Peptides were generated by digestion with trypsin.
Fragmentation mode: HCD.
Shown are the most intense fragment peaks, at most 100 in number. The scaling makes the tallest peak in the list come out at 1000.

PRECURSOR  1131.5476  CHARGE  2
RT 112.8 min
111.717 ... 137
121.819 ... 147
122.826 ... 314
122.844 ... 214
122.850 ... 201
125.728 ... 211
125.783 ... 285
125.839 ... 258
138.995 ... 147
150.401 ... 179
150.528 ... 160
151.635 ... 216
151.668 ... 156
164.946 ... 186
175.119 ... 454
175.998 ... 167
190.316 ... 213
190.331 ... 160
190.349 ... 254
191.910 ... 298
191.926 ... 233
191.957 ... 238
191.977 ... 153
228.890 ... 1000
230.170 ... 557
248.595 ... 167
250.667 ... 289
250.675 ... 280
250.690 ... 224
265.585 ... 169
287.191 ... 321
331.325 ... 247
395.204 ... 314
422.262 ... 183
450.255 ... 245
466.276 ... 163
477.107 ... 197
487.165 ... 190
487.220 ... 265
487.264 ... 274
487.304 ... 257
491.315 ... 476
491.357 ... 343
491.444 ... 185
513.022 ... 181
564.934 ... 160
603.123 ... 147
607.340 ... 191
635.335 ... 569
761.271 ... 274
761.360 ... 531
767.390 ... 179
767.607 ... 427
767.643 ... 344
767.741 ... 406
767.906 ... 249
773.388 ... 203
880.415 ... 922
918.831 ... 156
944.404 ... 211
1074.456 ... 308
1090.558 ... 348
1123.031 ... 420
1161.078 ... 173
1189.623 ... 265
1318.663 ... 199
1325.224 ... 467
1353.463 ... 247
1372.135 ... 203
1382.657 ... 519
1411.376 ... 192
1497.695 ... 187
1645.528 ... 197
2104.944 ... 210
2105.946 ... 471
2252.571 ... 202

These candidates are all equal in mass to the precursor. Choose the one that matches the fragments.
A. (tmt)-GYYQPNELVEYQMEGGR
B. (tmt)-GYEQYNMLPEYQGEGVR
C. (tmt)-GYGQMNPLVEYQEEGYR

It is C, (tmt)-GYGQMNPLVEYQEEGYR.

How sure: 0.90
Labelled peaks: y1 175.12, y3 395.20, y7 944.40, y11 1382.66, b1 287.19, b2 450.26, b4 635.34, b6 880.42, b8 1090.56, b9 1189.62, b10 1318.66, a2 422.26, a4 607.34, prec-NH3(2+) 1123.03, cleaved tag 230.17